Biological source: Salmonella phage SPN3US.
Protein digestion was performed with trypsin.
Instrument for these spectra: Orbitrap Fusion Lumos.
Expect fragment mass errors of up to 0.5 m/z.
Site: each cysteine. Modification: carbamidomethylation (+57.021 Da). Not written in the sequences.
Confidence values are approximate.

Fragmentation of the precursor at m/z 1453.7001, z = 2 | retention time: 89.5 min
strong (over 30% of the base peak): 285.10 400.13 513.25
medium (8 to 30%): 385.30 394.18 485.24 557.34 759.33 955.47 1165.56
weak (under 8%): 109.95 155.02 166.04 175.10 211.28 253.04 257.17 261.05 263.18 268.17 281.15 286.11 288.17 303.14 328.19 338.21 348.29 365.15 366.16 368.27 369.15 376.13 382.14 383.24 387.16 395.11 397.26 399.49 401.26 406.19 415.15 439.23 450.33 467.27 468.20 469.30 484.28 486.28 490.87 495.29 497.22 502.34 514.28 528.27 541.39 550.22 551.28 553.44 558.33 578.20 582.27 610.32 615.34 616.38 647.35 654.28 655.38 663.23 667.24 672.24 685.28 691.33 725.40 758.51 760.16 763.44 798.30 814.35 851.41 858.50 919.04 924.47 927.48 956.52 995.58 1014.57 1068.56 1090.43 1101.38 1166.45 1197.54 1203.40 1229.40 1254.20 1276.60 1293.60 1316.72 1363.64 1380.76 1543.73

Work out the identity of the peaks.
109.95 = Imm-H | 175.10 = y1+ | 257.17 = a2+ | 285.10 = b2+ | 368.27 = y3-NH3+ | 382.14 = b3-H2O+ | 383.24 = b3-H2O+ M+1 | 385.30 = y3+ | 400.13 = b3+ | 401.26 = b3+ M+1 | 485.24 = a4+ | 486.28 = y4+ | 513.25 = b4+ | 514.28 = b4+ M+1 | 557.34 = y5+ | 558.33 = y5+ M+1 | 610.32 = b5+ | 667.24 = b6+ | 672.24 = y6+ | 759.33 = y7+ | 760.16 = y7+ M+1 | 763.44 = y14-H2O++ | 798.30 = b7+ | 927.48 = b8+ | 955.47 = y9+ | 956.52 = y9+ M+1 | 1068.56 = y10+ | 1090.43 = b9+ | 1165.56 = y11+ | 1166.45 = y11+ M+1 | 1197.54 = y21++ | 1203.40 = b10+ | 1276.60 = y12-NH3+ | 1380.76 = y13+

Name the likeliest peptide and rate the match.
#1 FHDIPGMEYLCYSQPLPVSDATPLR (confident)

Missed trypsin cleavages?
Missed cleavages: none.